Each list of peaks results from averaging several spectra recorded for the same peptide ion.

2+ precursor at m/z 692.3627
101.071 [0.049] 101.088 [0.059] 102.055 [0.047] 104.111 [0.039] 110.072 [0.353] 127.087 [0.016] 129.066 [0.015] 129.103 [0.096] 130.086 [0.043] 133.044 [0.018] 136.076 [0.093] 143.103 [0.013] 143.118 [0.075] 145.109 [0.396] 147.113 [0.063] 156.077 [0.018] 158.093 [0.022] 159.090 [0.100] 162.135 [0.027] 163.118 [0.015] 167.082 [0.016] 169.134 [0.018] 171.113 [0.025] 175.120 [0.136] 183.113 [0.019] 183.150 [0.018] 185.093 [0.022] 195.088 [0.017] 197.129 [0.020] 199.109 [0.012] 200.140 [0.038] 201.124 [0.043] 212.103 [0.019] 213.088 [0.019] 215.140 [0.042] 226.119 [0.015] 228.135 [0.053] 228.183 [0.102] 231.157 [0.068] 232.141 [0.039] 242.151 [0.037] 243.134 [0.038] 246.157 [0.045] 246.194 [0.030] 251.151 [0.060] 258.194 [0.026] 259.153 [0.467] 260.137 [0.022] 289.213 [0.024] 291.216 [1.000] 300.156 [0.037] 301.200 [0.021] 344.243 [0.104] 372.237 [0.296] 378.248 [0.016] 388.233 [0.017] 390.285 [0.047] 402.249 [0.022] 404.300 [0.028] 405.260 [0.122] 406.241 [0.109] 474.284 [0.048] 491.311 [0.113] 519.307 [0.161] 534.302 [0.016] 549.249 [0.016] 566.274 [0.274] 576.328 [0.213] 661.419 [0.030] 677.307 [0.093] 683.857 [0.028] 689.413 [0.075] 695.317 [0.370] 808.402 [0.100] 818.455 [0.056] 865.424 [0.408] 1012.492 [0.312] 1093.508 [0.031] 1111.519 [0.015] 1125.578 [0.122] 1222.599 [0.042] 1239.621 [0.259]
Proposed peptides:
1. [+144.1021]-NLFGIEC[+57.0215]DK[+144.1021]	0.99
Mods: an iTRAQ 4-plex tag on the N-terminus, carbamidomethylation on C7 and an iTRAQ 4-plex tag on K9
Theoretical neutral mass: 1382.7108 Da
Intensity explained: 67%
Cleavages seen: 8 of 8
Ions assigned: 291.216: y1+; 406.241: y2+; 566.274: y3+; 695.317: y4+; 808.402: y5+; 865.424: y6+; 1012.492: y7+; 1125.578: y8+; 259.153: b1+; 372.237: b2+; 519.307: b3+; 576.328: b4+; 689.413: b5+; 818.455: b6+; 1093.508: b8+; 388.233: y2-H2O+; 549.249: y3-NH3+; 677.307: y4-H2O+; 231.157: a1+; 344.243: a2+; 491.311: a3+; 661.419: a5+; 683.857: p-NH3++; 143.118: internal GI-CO; 171.113: internal GI; 215.140: internal IE-CO; 243.134: internal IE; 300.156: internal GIE; 102.055: imm E; 133.044: imm C(cam); 145.109: whole tag

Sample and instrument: Sampled organism(s): Plasmodium falciparum. These are HCD spectra.